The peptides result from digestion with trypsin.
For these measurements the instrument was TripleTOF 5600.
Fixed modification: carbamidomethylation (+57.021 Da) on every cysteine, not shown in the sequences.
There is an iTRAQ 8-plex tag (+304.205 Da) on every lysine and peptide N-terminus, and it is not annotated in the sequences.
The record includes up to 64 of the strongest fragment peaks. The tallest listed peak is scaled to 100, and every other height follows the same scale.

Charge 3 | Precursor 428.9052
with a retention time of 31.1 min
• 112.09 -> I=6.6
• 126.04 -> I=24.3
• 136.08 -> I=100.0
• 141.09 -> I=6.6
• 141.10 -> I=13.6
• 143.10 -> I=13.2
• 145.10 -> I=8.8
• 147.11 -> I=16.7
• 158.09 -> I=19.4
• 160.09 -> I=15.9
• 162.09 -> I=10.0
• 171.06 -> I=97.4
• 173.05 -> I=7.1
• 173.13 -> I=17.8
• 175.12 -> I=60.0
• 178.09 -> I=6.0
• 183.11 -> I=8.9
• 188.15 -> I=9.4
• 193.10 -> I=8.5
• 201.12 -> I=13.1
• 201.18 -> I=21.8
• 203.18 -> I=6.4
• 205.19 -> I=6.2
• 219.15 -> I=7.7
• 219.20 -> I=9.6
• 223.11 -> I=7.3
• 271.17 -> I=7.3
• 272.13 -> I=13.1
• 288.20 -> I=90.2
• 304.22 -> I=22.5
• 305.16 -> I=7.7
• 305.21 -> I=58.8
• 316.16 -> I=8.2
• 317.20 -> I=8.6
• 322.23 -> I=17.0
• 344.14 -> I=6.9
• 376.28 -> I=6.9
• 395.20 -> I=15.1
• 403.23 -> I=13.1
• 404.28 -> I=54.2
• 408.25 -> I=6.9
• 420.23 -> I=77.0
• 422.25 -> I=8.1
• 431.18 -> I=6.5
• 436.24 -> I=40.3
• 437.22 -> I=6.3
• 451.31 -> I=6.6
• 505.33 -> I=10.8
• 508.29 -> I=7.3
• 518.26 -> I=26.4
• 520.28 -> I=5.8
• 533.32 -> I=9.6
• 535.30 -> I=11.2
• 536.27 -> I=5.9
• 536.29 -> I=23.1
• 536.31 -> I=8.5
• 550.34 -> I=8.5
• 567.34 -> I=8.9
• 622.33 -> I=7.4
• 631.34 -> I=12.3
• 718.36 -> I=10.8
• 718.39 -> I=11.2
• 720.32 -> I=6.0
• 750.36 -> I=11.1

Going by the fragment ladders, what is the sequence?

From precursor m/z 428.9052 and charge 3+, the neutral mass comes to 1283.694 Da.

y series (read from the C-terminus; start 19.018, water plus a proton):
y1 175.12: +156.10 = R
y2 288.20: +113.08 = L/I
y3 403.23: +115.03 = D
y4 518.26: +115.03 = D
y5 631.34: +113.08 = L/I
y6 718.39: +87.05 = S
The last y ion falls 566.31 short of MH+, which corresponds to possibly D + F, after taking off the terminal +304.21 (order not shown)

b ladder from the N-terminus, baseline proton = 1.007:
b1 404.28: +403.27 = V with the terminal +304.21
b2 567.34: +163.06 = Y

Calculated mass 1283.703 Da; matched peptide VYSLDDIR. Caveat: nothing in these steps tells L from I.

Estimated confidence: very high, 99%
Peak identities:
y1	175.12
y2	288.20
y3	403.23
y4	518.26
y5	631.34
y6	718.39
b1	404.28
b2	567.34
y1-NH3	158.09
y2-NH3	271.17
a1	376.28
int SLDD	431.18
imm(R-NH3)	112.09
imm(Y)	136.08